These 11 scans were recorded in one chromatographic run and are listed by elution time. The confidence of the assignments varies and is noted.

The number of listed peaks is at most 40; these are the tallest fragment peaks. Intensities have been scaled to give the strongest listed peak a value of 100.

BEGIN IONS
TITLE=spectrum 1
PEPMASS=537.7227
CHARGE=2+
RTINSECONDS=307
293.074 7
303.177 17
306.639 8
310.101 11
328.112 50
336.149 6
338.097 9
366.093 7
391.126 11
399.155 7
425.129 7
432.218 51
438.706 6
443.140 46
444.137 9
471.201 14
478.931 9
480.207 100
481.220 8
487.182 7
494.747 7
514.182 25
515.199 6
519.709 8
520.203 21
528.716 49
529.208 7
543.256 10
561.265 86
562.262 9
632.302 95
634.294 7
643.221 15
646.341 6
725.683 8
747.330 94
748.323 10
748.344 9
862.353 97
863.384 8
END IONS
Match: DPDDAEEQR 99%
What each peak is: 303.177: y2, 310.101: b3-18, 328.112: b3, 425.129: b4-18, 432.218: y3, 443.140: b4, 471.201: y8-18(2+), 480.207: y8(2+), 514.182: b5, 528.716: parent-18(2+), 529.208: parent-17(2+), 543.256: y4-18, 561.265: y4, 632.302: y5, 643.221: b6, 747.330: y6, 862.353: y7

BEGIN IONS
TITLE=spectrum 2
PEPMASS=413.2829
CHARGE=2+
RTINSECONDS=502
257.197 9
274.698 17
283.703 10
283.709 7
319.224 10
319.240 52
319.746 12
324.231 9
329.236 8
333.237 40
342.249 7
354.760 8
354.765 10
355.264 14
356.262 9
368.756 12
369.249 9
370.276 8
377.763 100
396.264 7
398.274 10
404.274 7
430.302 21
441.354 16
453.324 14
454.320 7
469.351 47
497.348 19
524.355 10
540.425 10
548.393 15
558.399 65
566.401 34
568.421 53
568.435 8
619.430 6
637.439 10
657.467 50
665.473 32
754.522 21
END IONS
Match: APVKKLVA 99%
What each peak is: 257.197: int. KK, 319.224: b6(2+), 329.236: y6(2+), 368.756: b7(2+), 369.249: y7-17(2+), 377.763: y7(2+), 396.264: b4, 404.274: parent-18(2+), 430.302: y4, 469.351: int. VKKL, 524.355: b5, 558.399: y5, 566.401: int. PVKKL, 619.430: b6-18, 637.439: b6, 657.467: y6, 665.473: int. PVKKLV, 754.522: y7

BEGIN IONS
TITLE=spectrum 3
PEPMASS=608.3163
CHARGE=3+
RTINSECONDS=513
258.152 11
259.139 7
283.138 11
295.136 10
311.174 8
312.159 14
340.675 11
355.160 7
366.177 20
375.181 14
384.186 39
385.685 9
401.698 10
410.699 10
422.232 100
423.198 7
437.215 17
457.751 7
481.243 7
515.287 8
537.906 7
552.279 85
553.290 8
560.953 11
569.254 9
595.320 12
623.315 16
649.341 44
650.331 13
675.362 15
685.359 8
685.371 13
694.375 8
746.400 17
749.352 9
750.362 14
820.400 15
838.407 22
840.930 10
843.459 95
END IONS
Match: AAPGSAAPAAGSAPAAAEEKK 90%
What each peak is: 311.174: int. AAPA, 366.177: b5-18, 384.186: b5, 422.232: y8(2+), 437.215: b6-18, 457.751: y9(2+), 481.243: int. PGSAAP, 515.287: y4-18, 560.953: y19(3+), 569.254: int. PAAAEE, 595.320: a8, 623.315: b8, 649.341: y14(2+), 675.362: y6, 746.400: y7, 840.930: y19(2+), 843.459: y8

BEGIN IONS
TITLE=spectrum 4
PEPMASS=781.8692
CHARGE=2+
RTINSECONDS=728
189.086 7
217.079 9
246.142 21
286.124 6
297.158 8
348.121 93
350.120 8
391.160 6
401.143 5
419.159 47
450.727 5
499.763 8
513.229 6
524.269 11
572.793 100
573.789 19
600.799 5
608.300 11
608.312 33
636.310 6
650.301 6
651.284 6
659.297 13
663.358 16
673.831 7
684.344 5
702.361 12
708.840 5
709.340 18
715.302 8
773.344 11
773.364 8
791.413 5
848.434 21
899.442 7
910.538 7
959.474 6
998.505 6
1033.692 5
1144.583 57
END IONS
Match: SEMAPAQGQKASMVQ 99%
What each peak is: 189.086: a2, 217.079: b2, 246.142: y2, 297.158: int. PAQ, 348.121: b3, 401.143: b4-18, 419.159: b4, 524.269: y10(2+), 572.793: y11(2+), 608.312: y12(2+), 650.301: b13-18(2+), 659.297: b13(2+), 663.358: y6, 673.831: y13(2+), 708.840: b14(2+), 715.302: b7, 773.364: parent-17(2+), 791.413: y7, 848.434: y8, 959.474: y9-17, 1144.583: y11

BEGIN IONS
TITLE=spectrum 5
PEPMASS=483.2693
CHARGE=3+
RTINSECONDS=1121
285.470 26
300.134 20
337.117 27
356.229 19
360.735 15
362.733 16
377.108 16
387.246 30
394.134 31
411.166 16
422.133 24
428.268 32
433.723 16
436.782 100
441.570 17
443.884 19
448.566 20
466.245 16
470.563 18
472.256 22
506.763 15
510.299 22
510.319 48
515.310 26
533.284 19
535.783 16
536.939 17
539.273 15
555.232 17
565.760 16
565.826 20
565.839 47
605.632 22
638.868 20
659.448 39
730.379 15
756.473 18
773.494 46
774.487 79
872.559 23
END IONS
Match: GNEQFVNSAKIIK 90%
What each peak is: 387.246: y7(2+), 411.166: b4-18, 428.268: y8-17(2+), 436.782: y8(2+), 510.319: y9(2+), 565.826: y10-17(2+), 638.868: y11(2+), 659.448: y6, 756.473: y7-17, 773.494: y7, 872.559: y8

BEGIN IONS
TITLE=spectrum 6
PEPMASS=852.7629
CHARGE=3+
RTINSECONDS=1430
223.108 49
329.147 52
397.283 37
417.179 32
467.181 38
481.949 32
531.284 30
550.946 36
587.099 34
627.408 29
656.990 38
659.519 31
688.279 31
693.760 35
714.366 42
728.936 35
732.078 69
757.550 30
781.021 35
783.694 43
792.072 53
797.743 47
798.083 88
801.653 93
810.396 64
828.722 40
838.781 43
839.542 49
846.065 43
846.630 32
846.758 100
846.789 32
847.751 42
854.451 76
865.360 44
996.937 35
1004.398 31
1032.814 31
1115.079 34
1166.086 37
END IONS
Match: KPLTLSSYQTNKERHDELSYF 60%; anything else 40%
What each peak is: 329.147: y2, 846.758: parent-18(3+), 1166.086: y19(2+)

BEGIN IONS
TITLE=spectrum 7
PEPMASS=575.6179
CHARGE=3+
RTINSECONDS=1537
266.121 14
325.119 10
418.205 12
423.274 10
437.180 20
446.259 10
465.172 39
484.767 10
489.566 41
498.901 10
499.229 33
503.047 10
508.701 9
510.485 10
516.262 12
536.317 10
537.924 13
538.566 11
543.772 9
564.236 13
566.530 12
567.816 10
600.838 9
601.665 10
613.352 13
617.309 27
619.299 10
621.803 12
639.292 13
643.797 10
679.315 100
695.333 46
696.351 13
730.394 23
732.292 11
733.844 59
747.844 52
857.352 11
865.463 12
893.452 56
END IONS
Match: RLMSELYHPDDHVL 99%
What each peak is: 465.172: int. HPDD, 617.309: b5, 619.299: y10(2+), 621.803: b10(2+), 679.315: b11(2+), 695.333: y6, 730.394: b6, 747.844: b12(2+), 865.463: a7, 893.452: b7

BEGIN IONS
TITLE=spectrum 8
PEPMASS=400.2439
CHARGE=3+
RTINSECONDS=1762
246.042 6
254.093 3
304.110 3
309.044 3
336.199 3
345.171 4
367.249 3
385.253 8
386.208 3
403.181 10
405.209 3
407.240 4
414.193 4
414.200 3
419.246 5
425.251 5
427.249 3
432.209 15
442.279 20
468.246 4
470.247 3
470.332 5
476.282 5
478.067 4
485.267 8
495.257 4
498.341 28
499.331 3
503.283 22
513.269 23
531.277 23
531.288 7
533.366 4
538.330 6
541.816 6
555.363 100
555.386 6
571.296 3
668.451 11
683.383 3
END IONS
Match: KTDSVIGPIRL 99%
What each peak is: 367.249: int. PIR, 403.181: int. TDSV, 414.200: b4-18, 432.209: b4, 476.282: y9-18(2+), 498.341: y4, 503.283: a5, 513.269: b5-18, 531.277: b5, 538.330: y5-17, 555.363: y5, 668.451: y6

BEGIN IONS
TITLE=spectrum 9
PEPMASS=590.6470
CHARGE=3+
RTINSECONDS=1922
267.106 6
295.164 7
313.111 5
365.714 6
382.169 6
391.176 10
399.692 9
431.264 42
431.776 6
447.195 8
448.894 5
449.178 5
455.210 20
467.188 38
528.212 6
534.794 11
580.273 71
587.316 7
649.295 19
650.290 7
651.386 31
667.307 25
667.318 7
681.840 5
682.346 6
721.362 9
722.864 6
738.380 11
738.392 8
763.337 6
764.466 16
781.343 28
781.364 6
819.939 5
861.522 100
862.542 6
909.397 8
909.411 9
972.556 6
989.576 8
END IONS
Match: HEAEISNQPLSRLYL 99%
What each peak is: 267.106: b2, 295.164: y2, 382.169: b7-18(2+), 391.176: b7(2+), 431.264: y7(2+), 449.178: b4-18, 455.210: b8(2+), 467.188: b4, 580.273: b5, 587.316: y10-17(2+), 649.295: b6-18, 651.386: y5, 667.307: b6, 681.840: b12(2+), 682.346: b12(2+) iso1, 738.380: b13(2+), 763.337: b7-18, 764.466: y6, 781.343: b7, 861.522: y7, 909.411: b8, 972.556: y8-17, 989.576: y8

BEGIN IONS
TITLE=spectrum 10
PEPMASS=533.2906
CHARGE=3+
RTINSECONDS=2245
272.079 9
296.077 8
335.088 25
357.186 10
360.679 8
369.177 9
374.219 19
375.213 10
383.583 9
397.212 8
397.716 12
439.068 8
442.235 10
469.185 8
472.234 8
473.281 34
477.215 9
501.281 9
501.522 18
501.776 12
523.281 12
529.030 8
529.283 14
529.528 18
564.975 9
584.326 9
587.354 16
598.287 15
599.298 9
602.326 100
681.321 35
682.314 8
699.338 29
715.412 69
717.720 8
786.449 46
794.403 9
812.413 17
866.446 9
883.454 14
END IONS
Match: SPGDLQTLALEVARQ 99%
What each peak is: 357.186: y3-17, 374.219: y3, 473.281: y4, 584.326: y5-18, 598.287: b6, 602.326: y5, 681.321: b7-18, 682.314: b7-17, 699.338: b7, 715.412: y6, 786.449: y7, 794.403: b8-18, 812.413: b8, 883.454: b9

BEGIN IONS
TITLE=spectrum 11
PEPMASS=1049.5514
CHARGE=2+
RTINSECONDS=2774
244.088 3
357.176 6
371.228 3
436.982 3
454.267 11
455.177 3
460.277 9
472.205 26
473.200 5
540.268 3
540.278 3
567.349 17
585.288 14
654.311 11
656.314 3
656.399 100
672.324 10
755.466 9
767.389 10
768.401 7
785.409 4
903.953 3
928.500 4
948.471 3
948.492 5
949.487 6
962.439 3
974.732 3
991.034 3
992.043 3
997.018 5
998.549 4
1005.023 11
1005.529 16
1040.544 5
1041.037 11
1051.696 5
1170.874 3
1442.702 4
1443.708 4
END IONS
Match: NELDLSLSDLNEVPVKELA 99%
What each peak is: 357.176: b3, 371.228: int. KEL, 454.267: int. PVKE, 455.177: b4-17, 460.277: y4, 472.205: b4, 567.349: int. PVKEL, 585.288: b5, 654.311: b6-18, 656.399: y6, 672.324: b6, 755.466: y7, 767.389: b7-18, 785.409: b7, 948.492: b17(2+), 998.549: y9, 1005.023: b18(2+), 1005.529: b18(2+) iso1, 1040.544: parent-18(2+), 1041.037: parent-17(2+), 1442.702: b13, 1443.708: b13 iso1

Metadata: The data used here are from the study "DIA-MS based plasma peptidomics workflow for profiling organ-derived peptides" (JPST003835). Origin (species): Mus musculus. Recorded for this sample: material: pancreas; extract: endogenous peptide extract. There was no protease digestion in this experiment. Source instrument: timsTOF HT.